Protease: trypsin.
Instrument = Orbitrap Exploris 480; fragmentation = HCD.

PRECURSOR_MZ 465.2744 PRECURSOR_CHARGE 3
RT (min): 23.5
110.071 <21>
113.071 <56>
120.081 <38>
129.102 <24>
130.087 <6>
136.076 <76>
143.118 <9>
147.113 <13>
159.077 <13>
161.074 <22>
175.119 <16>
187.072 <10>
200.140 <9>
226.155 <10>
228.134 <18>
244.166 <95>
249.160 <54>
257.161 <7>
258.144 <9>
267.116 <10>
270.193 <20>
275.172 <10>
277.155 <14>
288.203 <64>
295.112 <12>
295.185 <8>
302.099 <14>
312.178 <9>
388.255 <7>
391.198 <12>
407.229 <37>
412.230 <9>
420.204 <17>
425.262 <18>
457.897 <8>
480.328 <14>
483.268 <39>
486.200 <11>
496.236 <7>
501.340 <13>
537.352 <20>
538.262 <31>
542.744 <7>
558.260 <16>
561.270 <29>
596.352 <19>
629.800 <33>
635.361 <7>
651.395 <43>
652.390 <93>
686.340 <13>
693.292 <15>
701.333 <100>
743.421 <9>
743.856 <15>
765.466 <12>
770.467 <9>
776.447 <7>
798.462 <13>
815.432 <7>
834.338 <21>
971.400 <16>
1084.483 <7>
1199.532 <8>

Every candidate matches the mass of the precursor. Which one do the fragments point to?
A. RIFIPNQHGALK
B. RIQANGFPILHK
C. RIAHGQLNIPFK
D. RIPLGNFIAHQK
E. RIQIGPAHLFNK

(D)
Matched b and y ions stand at 3 for A, 2 for B, 3 for C, 11 for D and 2 for E.

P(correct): 99%
Peaks accounted for: 147.113 [y1+ +K]; 275.172 [y2+ +Q]; 412.230 [y3+ +H]; 483.268 [y4+ +A]; 596.352 [y5+ +I]; 743.421 [y6+ +F]; 270.193 [b2+ +RI]; 480.328 [b4+ +PL]; 537.352 [b5+ +G]; 651.395 [b6+ +N]; 798.462 [b7+ +F]; 129.102 [y1-H2O+]; 130.087 [y1-NH3+]; 257.161 [y2-H2O+]; 258.144 [y2-NH3+]; 175.119 [b3-H2O++]; 770.467 [a7+]; 110.071 [imm(H)]; 120.081 [imm(F)]
Likely also present: GGIYMYPK/2 at m/z 464.74, with 228.134 [b3+]; 244.166 [y2+]; 391.198 [b4+]; 407.229 [y3+]; 701.333 [y5+]